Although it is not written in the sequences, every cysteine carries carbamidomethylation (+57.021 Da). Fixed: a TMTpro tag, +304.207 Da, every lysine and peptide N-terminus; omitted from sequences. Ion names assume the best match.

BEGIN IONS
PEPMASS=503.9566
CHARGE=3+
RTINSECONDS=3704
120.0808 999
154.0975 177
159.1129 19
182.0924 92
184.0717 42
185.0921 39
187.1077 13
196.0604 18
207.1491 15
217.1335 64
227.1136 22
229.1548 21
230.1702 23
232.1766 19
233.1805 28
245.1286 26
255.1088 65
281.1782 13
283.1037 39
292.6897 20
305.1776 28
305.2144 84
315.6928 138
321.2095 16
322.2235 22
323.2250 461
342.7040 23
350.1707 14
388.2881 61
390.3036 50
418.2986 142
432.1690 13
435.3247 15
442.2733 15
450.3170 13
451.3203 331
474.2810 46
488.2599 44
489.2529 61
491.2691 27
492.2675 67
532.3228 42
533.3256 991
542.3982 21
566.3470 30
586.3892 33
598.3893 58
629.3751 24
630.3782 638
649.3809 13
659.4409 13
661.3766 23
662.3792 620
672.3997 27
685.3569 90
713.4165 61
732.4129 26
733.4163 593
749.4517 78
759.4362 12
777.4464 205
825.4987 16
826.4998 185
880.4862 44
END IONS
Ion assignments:
451.3203 → y1
662.3792 → y4
733.4163 → y5
880.4862 → y6
418.2986 → b1
533.3256 → b2
630.3782 → b3
777.4464 → b4
759.4362 → b4-H2O
390.3036 → a1
749.4517 → a4
217.1335 → internal PF-CO
245.1286 → internal PF
283.1037 → internal AD[-18.0106]GG
120.0808 → Imm-F
305.2144 → intact tag
Putative peptide: LDPFAD[-18.0106]GGK
Conf.: 0.85
Other possibilities: none in contention
Mods: dehydration on D6; Intensity explained: 68%; Cleavages seen: 6 of 8; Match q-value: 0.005; Protein: Splicing factor 3B subunit 1 (Sf3b1, Q99NB9); Position in protein: 133-141; Precursor neutral mass: 1508.848 Da; Stretches of unproven order: D6-G8

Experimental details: The sample under study is from Mus musculus. Sample conditions: extract: streptavidin-enriched biotinylated proteins; fraction: fraction 6. Digestion: trypsin. The spectra were recorded with HCD fragmentation.